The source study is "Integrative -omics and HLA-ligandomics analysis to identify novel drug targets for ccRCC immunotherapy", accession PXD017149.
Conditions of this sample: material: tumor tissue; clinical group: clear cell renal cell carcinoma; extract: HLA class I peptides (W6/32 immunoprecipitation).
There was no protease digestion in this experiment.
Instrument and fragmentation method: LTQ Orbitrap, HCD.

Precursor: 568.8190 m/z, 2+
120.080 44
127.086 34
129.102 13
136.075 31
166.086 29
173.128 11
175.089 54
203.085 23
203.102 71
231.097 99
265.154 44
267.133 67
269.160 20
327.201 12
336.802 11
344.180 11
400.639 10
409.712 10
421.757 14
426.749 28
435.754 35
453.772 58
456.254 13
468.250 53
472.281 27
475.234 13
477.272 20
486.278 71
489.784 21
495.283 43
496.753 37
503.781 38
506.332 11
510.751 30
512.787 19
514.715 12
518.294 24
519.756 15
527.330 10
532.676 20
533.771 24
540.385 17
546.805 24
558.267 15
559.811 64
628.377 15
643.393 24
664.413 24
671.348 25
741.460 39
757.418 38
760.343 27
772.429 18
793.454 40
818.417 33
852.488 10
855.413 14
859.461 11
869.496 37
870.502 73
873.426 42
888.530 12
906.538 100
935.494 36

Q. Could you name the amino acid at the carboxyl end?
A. F, that is, phenylalanine.

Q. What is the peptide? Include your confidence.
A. TELERKLTF, 99%

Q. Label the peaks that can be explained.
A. y7+ 906.538, b2+ 231.097, b7+ 870.502, b8++ 486.278, a2+ 203.102, y2+ 267.133, parent-H2O++ 559.811, y7++ 453.772, immonium F 120.080, y6+ 793.454, b6+ 757.418, b7++ 435.754, y1+ 166.086, b7-H2O++ 426.749, y8++ 518.294, y5+ 664.413, b8-H2O++ 477.272, y7-H2O+ 888.530, b3+ 344.180, b7-H2O+ 852.488, int(LERK) 527.330
Another precursor seems to contribute: AMYEHKIFV, charge 2, m/z 569.29; its peaks: b2+ 203.085, y2+ 265.154, y4+ 506.332, y5+ 643.393, b6+ 760.343, y6+ 772.429, b7+ 873.426, y7+ 935.494